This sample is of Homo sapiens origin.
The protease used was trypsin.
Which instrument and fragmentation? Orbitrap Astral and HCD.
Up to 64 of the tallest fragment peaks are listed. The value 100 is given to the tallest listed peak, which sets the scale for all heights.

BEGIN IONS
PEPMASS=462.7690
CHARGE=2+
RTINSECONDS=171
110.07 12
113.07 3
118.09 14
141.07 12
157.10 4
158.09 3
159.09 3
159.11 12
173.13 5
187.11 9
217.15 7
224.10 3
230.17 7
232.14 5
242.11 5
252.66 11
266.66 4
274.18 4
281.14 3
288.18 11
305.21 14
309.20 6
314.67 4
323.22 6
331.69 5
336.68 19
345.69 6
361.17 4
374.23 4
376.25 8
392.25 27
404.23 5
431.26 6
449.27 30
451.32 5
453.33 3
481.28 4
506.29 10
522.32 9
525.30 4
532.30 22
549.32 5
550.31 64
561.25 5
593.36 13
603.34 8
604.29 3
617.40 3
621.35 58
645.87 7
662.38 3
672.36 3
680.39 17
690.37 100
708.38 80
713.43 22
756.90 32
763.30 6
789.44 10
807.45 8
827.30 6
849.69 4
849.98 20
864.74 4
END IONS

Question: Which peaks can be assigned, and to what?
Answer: {"y1": 118.09, "int(SV-CO)": 159.11, "int(SV)": 187.11, "y2": 217.15, "cleaved tag": 305.21, "b1": 392.25, "b2-H2O": 431.26, "b2": 449.27, "a3": 522.32, "b3-H2O": 532.30, "b3": 550.31, "b4-H2O": 603.34, "b4": 621.35, "a5": 680.39, "b5-H2O": 690.37, "b5": 708.38, "b6-H2O": 789.44, "b6": 807.45}

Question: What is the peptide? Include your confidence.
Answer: (tmtpro)-SGTASVV
Match confidence: high